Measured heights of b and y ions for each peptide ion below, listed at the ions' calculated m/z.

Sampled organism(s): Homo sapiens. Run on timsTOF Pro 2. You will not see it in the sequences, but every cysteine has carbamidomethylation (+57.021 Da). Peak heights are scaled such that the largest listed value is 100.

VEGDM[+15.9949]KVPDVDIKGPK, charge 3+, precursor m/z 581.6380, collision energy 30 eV
429.2820   48 <y4>,
542.3661   59 <y5>,
548.2021   100 <b5>,
657.3930   19 <y6>,
671.8736   37 <y12++>,
676.2971   23 <b6>,
729.3871   41 <y13++>,
756.4614   16 <y7>,
757.8978   43 <y14++>,
775.3655   41 <b7>,
968.5411   36 <y9>

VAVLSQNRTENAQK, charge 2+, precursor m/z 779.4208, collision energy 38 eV
470.2973   100 <b5>,
960.4857   65 <y8>,
969.5476   32 <b9>,
1098.5902   78 <b10>,
1175.5763   57 <y10>,
1283.6703   25 <b12>,
1288.6604   19 <y11>,
1411.7288   25 <b13>

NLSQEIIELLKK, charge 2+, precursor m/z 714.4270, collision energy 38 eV
275.2078   99 <y2>,
501.3759   65 <y4>,
630.4185   88 <y5>,
743.5026   60 <y6>,
856.5866   49 <y7>,
985.6292   100 <y8>,
1113.6877   84 <y9>,
1200.7198   52 <y10>

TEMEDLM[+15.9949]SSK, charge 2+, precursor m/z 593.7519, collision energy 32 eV
231.0975   82 <b2>,
321.1768   60 <y3>,
362.1380   72 <b3>,
468.2122   28 <y4>,
491.1806   87 <b4>,
581.2963   57 <y5>,
606.2076   47 <b5>,
696.3232   40 <y6>,
825.3658   45 <y7>,
956.4064   100 <y8>,
1085.4490   33 <y9>

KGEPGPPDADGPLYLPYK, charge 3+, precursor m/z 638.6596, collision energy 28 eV
315.1663   21 <b3>,
407.2289   38 <y3>,
425.2087   48 <b9++>,
447.2602   51 <y7++>,
469.2405   100 <b5>,
475.7709   27 <y8++>,
482.7222   54 <b10++>,
511.2329   38 <b11++>,
520.3130   41 <y4>,
559.7593   63 <b12++>,
566.2933   41 <b6>,
683.3763   26 <y5>,
697.8329   36 <b14++>,
778.3730   36 <b8>,
796.4603   26 <y6>,
800.4063   7 <y15++>,
849.4101   38 <b9>,
864.9276   32 <y16++>,
950.5346   17 <y8>,
964.4371   33 <b10>,
1021.4585   19 <b11>,
1065.5615   33 <y9>,
1136.5986   25 <y10>,
1251.6256   29 <y11>,
1348.6783   14 <y12>

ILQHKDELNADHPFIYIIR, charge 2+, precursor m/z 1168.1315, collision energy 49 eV
620.3879   100 <b5>,
921.5557   49 <y7>,
977.5414   58 <b8>,
1058.6146   18 <y8>,
1173.6415   73 <y9>